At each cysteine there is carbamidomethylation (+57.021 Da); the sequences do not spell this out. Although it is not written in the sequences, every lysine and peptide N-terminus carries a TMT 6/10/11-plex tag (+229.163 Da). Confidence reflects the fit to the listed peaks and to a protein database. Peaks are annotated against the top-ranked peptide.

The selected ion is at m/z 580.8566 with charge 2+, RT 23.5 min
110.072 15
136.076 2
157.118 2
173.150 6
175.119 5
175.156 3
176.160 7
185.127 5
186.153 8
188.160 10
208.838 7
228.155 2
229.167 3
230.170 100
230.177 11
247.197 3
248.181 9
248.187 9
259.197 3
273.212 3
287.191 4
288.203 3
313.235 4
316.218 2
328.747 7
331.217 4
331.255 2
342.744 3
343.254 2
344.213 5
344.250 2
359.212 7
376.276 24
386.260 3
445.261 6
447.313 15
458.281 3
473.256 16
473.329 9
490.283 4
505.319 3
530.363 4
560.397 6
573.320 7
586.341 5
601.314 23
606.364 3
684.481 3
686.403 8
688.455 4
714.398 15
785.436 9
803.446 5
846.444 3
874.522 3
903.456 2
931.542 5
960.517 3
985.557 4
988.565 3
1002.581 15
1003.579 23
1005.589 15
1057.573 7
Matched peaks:
whole tag: 230.170
a1: 259.197
b1: 287.191
a2: 316.218
b2: 344.213
y1: 376.276
a3: 445.261
y2: 447.313
b3: 473.256
y3: 560.397
a4: 573.320
b4: 601.314
a5: 686.403
y4: 688.455
b5: 714.398
b6: 785.436
y6: 874.522
Peptide: GGEQLAK (99%)
Modifications: only the fixed ones | Monoisotopic mass: 1159.6967 Da | Bonds covered: 6 of 6 | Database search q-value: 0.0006 | Protein's organism: Homo sapiens | Observed mass: 1159.699 Da | Residues the ladder does not order: none

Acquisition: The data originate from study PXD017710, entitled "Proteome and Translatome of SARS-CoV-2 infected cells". organism=Homo sapiens. Sample conditions: run type: fraction series; material: cells; fraction: 4. Proteolysis was carried out with trypsin. Spectra were acquired by HCD fragmentation; the instrument was Q Exactive HF.